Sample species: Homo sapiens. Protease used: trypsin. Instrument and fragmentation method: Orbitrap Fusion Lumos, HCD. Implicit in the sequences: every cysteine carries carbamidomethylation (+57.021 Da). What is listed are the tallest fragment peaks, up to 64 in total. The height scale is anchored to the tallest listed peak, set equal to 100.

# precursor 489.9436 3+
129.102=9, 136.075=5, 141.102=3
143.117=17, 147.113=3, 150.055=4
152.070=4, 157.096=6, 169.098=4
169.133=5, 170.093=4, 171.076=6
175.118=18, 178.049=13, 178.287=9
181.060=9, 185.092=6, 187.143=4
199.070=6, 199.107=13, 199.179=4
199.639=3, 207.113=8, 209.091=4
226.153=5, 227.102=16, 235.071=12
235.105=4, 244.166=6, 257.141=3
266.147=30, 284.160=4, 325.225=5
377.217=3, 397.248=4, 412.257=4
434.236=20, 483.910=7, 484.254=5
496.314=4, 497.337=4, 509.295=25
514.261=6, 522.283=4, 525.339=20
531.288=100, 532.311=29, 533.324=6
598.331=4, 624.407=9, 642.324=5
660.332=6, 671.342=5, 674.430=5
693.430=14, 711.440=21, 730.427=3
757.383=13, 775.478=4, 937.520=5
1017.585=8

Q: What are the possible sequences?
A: KPVSIVSPEPGTTR
Est. probability: 99%
Other possibilities: none

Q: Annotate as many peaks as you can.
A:
  157.10 int SP-CO
  175.12 y1
  185.09 int SP
  199.11 int PE-CO
  209.09 int PE-H2O
  226.15 b2
  227.10 int PE
  257.14 y5-H2O++
  266.15 y5++
  284.16 int PVS
  325.23 b3
  377.22 y3
  412.26 b4
  434.24 y4
  496.31 int PVSIV
  514.26 y5-NH3
  525.34 b5
  531.29 y5
  624.41 b6
  642.32 y6-H2O
  660.33 y6
  693.43 b7-H2O
  711.44 b7
  757.38 y7
  937.52 b9